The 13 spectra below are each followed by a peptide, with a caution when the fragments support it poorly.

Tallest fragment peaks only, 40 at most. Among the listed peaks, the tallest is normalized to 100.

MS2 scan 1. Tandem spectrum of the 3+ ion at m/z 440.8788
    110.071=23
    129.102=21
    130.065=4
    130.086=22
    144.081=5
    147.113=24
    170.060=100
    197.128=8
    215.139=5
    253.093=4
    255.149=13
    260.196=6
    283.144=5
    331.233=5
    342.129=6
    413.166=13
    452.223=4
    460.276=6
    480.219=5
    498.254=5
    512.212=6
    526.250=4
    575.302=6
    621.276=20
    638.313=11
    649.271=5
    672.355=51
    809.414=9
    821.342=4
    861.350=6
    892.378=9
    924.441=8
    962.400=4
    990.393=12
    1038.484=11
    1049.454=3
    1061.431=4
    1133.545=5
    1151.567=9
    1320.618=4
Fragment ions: no assignments
Candidate peptides: no peptide assigned
Precursor neutral mass: 1319.615 Da

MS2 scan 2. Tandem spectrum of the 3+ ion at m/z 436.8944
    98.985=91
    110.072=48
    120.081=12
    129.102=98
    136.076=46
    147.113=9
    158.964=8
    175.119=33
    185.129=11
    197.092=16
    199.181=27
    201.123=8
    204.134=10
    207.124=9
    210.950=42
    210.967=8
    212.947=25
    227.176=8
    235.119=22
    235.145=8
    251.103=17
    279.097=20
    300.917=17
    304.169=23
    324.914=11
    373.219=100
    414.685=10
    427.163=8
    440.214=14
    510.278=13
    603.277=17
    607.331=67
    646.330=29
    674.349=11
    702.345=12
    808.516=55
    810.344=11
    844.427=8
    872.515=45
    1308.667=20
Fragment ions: [(175.119, "y1 +R"), (373.219, "y3 +PT"), (510.278, "y4 +H"), (607.331, "y5 +P"), (304.169, "y5(2+)"), (197.092, "b2 +VN[Ammonia-loss]"), (440.214, "b4 +KD"), (603.277, "b5 +Y"), (702.345, "b6 +V"), (674.349, "a6"), (1308.667, "parent"), (110.072, "imm. H"), (136.076, "imm. Y")]
Candidate peptides:
* VN[Ammonia-loss]KDYVPHPTR (prob. 0.70)
* none of these (prob. 0.30)
Precursor neutral mass: 1307.661 Da

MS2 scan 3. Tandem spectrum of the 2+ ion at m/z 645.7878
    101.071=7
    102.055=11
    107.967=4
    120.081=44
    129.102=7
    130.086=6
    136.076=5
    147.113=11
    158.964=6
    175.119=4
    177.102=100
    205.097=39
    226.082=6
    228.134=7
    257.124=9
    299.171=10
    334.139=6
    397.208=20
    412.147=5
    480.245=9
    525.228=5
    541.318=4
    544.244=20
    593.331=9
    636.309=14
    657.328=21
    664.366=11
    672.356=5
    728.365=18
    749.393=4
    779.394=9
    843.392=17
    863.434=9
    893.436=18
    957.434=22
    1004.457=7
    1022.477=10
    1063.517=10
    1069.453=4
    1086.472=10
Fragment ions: [(147.113, "y1 +K"), (397.208, "y3 +SY"), (544.244, "y4 +M[Oxidation]"), (657.328, "y5 +L"), (728.365, "y6 +A"), (843.392, "y7 +N[Deamidated]"), (957.434, "y8 +N"), (1086.472, "y9 +E"), (205.097, "b2 +GF"), (334.139, "b3 +E"), (129.102, "y1-18"), (130.086, "y1-17"), (480.245, "y4-64"), (593.331, "y5-64"), (664.366, "y6-64"), (779.394, "y7-64"), (893.436, "y8-64"), (1022.477, "y9-64"), (1069.453, "y9-17"), (177.102, "a2"), (102.055, "imm. E"), (120.081, "imm. F"), (136.076, "imm. Y")]
Candidate peptides:
* GFENN[Deamidated]ALM[Oxidation]SYK (prob. 0.98)
Formula: C56H83N13O20S; Calculated mass: 1289.5598 Da; Backbone bonds with an ion: 8 of 10; Source protein: Uncharacterized protein (NVIE_001500, A0A060HFG1); Species: Nitrososphaera viennensis; Precursor neutral mass: 1289.561 Da

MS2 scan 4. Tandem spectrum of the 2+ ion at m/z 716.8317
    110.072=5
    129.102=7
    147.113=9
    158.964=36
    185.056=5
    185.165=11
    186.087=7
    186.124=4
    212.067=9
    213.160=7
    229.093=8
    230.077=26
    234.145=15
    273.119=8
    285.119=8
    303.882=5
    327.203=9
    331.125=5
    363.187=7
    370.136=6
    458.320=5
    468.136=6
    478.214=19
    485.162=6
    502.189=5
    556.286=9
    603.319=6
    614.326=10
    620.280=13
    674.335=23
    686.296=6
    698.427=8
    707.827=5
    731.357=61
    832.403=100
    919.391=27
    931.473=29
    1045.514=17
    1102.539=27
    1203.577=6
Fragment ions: [(147.113, "y1 +K"), (234.145, "y2 +S"), (363.187, "y3 +E"), (478.214, "y4 +D"), (674.335, "y6 +PV"), (731.357, "y7 +G"), (832.403, "y8 +T"), (931.473, "y9 +V"), (1045.514, "y10 +N"), (1102.539, "y11 +G"), (1203.577, "y12 +T"), (230.077, "b2 +NN[Deamidated]"), (331.125, "b3 +T"), (502.189, "b5 +GN"), (129.102, "y1-18"), (212.067, "b2-18"), (370.136, "b4-18"), (485.162, "b5-17"), (707.827, "parent-18(2+)"), (273.119, "TGN internal")]
Candidate peptides:
* NN[Deamidated]TGNVTGPVDESK (prob. 0.50)
* N[Deamidated]NTGNVTGPVDESK (prob. 0.50)
These differ only in where the modification sits.
Source protein: Blue (Type 1) copper domain-containing protein (NVIE_029580, A0A060HUZ2); Species: Nitrososphaera viennensis; Precursor neutral mass: 1431.649 Da

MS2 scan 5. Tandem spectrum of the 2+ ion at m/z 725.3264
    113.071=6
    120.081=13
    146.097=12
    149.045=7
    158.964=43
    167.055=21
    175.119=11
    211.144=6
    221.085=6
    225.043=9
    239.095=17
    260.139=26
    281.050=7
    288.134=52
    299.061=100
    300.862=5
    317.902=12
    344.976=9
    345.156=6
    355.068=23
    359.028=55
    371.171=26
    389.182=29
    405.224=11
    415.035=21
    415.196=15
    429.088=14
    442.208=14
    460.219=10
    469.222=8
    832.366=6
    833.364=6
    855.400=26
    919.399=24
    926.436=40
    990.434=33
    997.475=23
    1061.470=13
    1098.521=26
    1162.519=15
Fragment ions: [(175.119, "y1 +R"), (469.222, "y3 +M[Oxidation]F"), (832.366, "y6 +TFD"), (919.399, "y7 +S"), (990.434, "y8 +A"), (1061.470, "y9 +A"), (1162.519, "y10 +T"), (288.134, "b2 +[Delta:H(2)C(2)]-FN"), (389.182, "b3 +T"), (460.219, "b4 +A"), (405.224, "y3-64"), (855.400, "y7-64"), (926.436, "y8-64"), (997.475, "y9-64"), (1098.521, "y10-64"), (371.171, "b3-18"), (442.208, "b4-18"), (146.097, "a1"), (260.139, "a2"), (120.081, "imm. F")]
Candidate peptides:
* [Delta:H(2)C(2)]-FNTAASTFDM[Oxidation]FR (prob. 0.85)
* none of these (prob. 0.15)
Calculated mass: 1448.6395 Da; Backbone bonds with an ion: 7 of 11; Source protein: Putative streptogramin lyase (NVIE_003330, A0A060HCR5); Species: Nitrososphaera viennensis; Precursor neutral mass: 1448.638 Da

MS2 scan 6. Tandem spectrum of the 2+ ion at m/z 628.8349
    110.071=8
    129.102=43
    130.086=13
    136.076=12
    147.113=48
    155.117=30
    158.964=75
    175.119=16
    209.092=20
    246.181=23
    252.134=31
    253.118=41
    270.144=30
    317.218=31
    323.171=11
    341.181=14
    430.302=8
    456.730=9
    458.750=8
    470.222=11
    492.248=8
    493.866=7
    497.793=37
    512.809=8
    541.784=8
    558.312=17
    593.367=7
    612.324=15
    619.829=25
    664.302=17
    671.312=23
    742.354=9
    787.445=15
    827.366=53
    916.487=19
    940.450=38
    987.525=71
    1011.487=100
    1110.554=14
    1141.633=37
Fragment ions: [(147.113, "y1 +K"), (246.181, "y2 +V"), (317.218, "y3 +A"), (430.302, "y4 +I"), (593.367, "y5 +Y"), (787.445, "y7 +GH"), (916.487, "y8 +E"), (458.750, "y8(2+)"), (987.525, "y9 +A"), (558.312, "y10(2+) +K"), (270.144, "b2 +[Delta:H(2)C(2)]-DK"), (341.181, "b3 +A"), (470.222, "b4 +E"), (664.302, "b6 +GH"), (827.366, "b7 +Y"), (940.450, "b8 +I"), (1011.487, "b9 +A"), (1110.554, "b10 +V"), (129.102, "y1-18"), (130.086, "y1-17"), (252.134, "b2-18"), (253.118, "b2-17"), (323.171, "b3-18"), (619.829, "parent-18(2+)"), (110.071, "imm. H"), (136.076, "imm. Y")]
Candidate peptides:
* [Delta:H(2)C(2)]-DKAEGHYIAVK (prob. 0.85)
* none of these (prob. 0.15)
Calculated mass: 1255.6561 Da; Backbone bonds with an ion: 9 of 10; Source protein: Uncharacterized protein (NVIE_001500, A0A060HFG1); Species: Nitrososphaera viennensis; Precursor neutral mass: 1255.655 Da

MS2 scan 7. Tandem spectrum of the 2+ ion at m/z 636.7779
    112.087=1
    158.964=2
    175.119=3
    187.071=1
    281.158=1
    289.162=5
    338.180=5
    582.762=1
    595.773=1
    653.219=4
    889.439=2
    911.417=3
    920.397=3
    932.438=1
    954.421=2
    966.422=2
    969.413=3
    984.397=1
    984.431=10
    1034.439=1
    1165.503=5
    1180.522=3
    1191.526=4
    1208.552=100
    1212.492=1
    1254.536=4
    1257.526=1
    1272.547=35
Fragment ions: [(175.119, "y1 +R"), (289.162, "y2 +N"), (889.439, "y8"), (984.397, "b9"), (920.397, "b9-64"), (1034.439, "b10-64"), (1272.547, "parent"), (112.087, "imm. R-17")]
Candidate peptides:
* VM[Oxidation]DELAGTENR + a sodium ion in place of a proton (+21.982 Da) (site open) (prob. 0.40)
* none of these (prob. 0.60)
Precursor neutral mass: 1271.541 Da

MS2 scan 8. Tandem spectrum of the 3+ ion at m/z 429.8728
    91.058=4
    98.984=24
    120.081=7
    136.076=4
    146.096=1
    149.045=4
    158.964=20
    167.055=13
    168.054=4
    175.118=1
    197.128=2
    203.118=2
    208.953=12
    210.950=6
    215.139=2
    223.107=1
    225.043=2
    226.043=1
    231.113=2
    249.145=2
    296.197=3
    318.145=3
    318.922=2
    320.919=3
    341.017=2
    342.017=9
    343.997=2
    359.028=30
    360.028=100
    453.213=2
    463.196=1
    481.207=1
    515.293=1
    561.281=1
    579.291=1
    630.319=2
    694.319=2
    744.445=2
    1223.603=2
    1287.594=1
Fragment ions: [(175.118, "y1 +R"), (579.291, "y4 +EM[Oxidation]K"), (694.319, "y5 +D"), (231.113, "b2 +[Delta:H(2)C(2)]-FG"), (318.145, "b3 +S"), (481.207, "b4 +Y"), (515.293, "y4-64"), (561.281, "y4-18"), (630.319, "y5-64"), (463.196, "b4-18"), (146.096, "a1"), (203.118, "a2"), (453.213, "a4"), (1287.594, "parent"), (120.081, "imm. F"), (136.076, "imm. Y")]
Candidate peptides:
* [Delta:H(2)C(2)]-FGSYLDEM[Oxidation]KR (prob. 0.40)
* none of these (prob. 0.60)
Precursor neutral mass: 1286.597 Da

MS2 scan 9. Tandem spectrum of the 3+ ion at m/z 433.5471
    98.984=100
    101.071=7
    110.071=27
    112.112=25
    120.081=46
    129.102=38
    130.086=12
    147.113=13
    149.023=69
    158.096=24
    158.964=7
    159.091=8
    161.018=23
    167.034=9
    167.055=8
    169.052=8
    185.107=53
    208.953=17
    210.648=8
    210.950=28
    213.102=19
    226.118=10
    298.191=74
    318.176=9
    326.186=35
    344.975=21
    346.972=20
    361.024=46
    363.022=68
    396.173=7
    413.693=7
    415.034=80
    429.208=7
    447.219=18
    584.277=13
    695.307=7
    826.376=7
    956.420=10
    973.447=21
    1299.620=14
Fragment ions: [(147.113, "y1 +K"), (318.176, "y3 +GN"), (447.219, "y4 +E"), (584.277, "y5 +H"), (826.376, "y7 +NQ"), (413.693, "y7(2+)"), (973.447, "y8 +F"), (326.186, "b2 +[Delta:H(2)C(2)]-IW"), (129.102, "y1-18"), (130.086, "y1-17"), (429.208, "y4-18"), (695.307, "y6-17"), (956.420, "y8-17"), (112.112, "a1"), (298.191, "a2"), (101.071, "imm. Q"), (110.071, "imm. H"), (120.081, "imm. F"), (159.091, "imm. W")]
Candidate peptides:
* [Delta:H(2)C(2)]-IWFNQHEGNK (prob. 0.75)
* none of these (prob. 0.25)
Precursor neutral mass: 1297.619 Da

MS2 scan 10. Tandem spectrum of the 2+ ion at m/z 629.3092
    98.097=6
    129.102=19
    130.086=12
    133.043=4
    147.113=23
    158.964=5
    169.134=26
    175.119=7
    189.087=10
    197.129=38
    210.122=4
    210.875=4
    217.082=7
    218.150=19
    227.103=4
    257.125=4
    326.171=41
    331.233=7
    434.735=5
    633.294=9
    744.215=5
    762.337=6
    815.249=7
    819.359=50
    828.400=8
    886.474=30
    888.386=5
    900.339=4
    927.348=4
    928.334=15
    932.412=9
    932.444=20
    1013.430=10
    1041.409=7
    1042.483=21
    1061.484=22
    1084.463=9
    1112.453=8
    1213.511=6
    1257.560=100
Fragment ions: [(175.119, "y1 +R"), (633.294, "y6"), (762.337, "y7 +E"), (819.359, "y8 +G"), (932.444, "y9 +I"), (1061.484, "y10 +E"), (197.129, "b2 +[Delta:H(2)C(2)]-VA"), (326.171, "b3 +E"), (98.097, "a1"), (169.134, "a2")]
Candidate peptides:
* [Delta:H(2)C(2)]-VAEIGENSAGER (prob. 0.80)
* none of these (prob. 0.20)
Precursor neutral mass: 1256.604 Da

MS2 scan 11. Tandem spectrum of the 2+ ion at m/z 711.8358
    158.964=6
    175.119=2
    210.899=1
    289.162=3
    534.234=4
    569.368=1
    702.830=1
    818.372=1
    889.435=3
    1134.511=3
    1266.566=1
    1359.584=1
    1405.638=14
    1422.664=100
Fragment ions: [(175.119, "y1 +R"), (289.162, "y2 +N"), (889.435, "y8"), (1266.566, "y11 +VM[Dioxidation]D"), (534.234, "b4"), (1134.511, "b10"), (702.830, "parent-18(2+)"), (1422.664, "parent")]
Candidate peptides:
* RVM[Dioxidation]DELAGTENR (prob. 0.35)
* none of these (prob. 0.65)
Precursor neutral mass: 1421.657 Da

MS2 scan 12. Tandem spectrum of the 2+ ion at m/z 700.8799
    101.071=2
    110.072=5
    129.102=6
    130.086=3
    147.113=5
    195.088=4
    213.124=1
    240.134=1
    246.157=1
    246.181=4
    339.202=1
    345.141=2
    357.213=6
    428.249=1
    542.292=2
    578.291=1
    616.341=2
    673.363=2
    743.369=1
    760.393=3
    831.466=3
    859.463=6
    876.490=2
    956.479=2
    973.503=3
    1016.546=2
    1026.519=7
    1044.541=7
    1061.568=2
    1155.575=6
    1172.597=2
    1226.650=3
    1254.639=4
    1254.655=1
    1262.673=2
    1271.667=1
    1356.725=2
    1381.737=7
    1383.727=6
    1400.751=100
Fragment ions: [(147.113, "y1 +K"), (246.181, "y2 +V"), (357.213, "y3 +Q[Ammonia-loss]"), (428.249, "y4 +A"), (542.292, "y5 +N"), (616.341, "b6"), (673.363, "b7 +G"), (760.393, "b8 +S"), (859.463, "b9 +V"), (973.503, "b10 +N"), (1044.541, "b11 +A"), (1155.575, "b12 +Q[Ammonia-loss]"), (578.291, "b12(2+)"), (1254.639, "b13 +V"), (129.102, "y1-18"), (130.086, "y1-17"), (339.202, "y3-18"), (743.369, "b8-17"), (956.479, "b10-17"), (831.466, "a9"), (1016.546, "a11"), (1226.650, "a13"), (1400.751, "parent")]
Candidate peptides:
* RGTTSLGSVNAQ[Ammonia-loss]VK (prob. 0.75)
* none of these (prob. 0.25)
Precursor neutral mass: 1399.745 Da

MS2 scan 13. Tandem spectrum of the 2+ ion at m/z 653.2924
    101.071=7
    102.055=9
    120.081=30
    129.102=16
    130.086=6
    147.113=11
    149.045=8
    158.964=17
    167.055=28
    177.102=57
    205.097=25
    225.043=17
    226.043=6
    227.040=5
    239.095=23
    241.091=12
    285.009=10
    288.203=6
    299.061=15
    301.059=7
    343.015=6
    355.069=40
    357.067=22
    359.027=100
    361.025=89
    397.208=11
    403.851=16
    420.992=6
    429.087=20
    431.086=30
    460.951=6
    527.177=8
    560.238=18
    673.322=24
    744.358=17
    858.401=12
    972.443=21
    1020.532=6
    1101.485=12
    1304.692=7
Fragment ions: [(147.113, "y1 +K"), (397.208, "y3 +SY"), (560.238, "y4 +M[Dioxidation]"), (673.322, "y5 +L"), (744.358, "y6 +A"), (858.401, "y7 +N"), (972.443, "y8 +N"), (1101.485, "y9 +E"), (205.097, "b2 +GF"), (129.102, "y1-18"), (130.086, "y1-17"), (177.102, "a2"), (102.055, "imm. E"), (120.081, "imm. F")]
Candidate peptides:
* GFENNALM[Dioxidation]SYK (prob. 0.90)
Formula: C56H84N14O20S; Calculated mass: 1304.5707 Da; Backbone bonds with an ion: 8 of 10; Source protein: Uncharacterized protein (NVIE_001500, A0A060HFG1); Species: Nitrososphaera viennensis; Precursor neutral mass: 1304.570 Da

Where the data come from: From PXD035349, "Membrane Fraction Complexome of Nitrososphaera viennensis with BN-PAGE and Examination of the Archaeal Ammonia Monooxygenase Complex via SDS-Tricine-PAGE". organism=Nitrososphaera viennensis EN76. The study characterises the membrane protein complexes of the ammonia-oxidizing archaeon Nitrososphaera viennensis to determine the subunit composition of the ammonia monooxygenase (AMO) complex. Membrane proteins from bioreactor-grown cells were separated by blue native PAGE, and gel bands were analysed by proteomics. The main AMO band was further resolved by SDS-Tricine-PAGE, and an AmoC band was digested with trypsin, chymotrypsin or GluC to distinguish AmoC homologs. The proteins underwent trypsin digestion. The mass spectrometer used for acquisition was Q Exactive HF. Where isotope peaks gave a fragment's charge, it was converted to its singly charged m/z.